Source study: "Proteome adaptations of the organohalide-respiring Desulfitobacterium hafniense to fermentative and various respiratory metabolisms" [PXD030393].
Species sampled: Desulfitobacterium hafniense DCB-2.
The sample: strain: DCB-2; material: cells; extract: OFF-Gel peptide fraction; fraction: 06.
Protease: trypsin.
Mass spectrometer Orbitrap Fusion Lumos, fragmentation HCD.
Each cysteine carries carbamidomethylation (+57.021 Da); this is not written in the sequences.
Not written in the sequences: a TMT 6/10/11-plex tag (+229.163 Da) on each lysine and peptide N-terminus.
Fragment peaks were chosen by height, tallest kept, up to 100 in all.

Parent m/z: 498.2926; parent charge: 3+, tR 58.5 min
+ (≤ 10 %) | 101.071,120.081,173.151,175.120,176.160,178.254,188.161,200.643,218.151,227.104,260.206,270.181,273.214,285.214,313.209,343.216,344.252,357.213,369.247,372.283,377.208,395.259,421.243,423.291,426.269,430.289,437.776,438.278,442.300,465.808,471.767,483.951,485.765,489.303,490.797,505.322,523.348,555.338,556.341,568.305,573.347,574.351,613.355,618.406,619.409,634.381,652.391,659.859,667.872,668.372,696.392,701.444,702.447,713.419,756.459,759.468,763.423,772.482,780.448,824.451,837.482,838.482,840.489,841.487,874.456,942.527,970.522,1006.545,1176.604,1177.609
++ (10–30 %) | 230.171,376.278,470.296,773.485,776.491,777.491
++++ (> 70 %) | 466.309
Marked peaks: y1 +K = 376.278, y2 +F = 523.348, y3 +E = 652.391, y4 +Q = 780.448, y6 +PE = 1006.545, b4 = 713.419, b4^2 = 357.213, b5 +Q = 841.487, b5^2 = 421.243, b6 +E = 970.522, b6^2 = 485.765, y3-18 = 634.381, y4-17 = 763.423, b2-17 = 470.296, b4-17 = 696.392, b5-17 = 824.451, a6 = 942.527, immonium Q = 101.071, immonium F = 120.081, tag ion = 230.171
Call: RTPEQEFK, firm
Chemical formula: C61[13C]8H111N15[15N]2O19 | Mass error: +7.3 ppm | Matched intensity: 24% | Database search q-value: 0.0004 | Species: Desulfitobacterium hafniense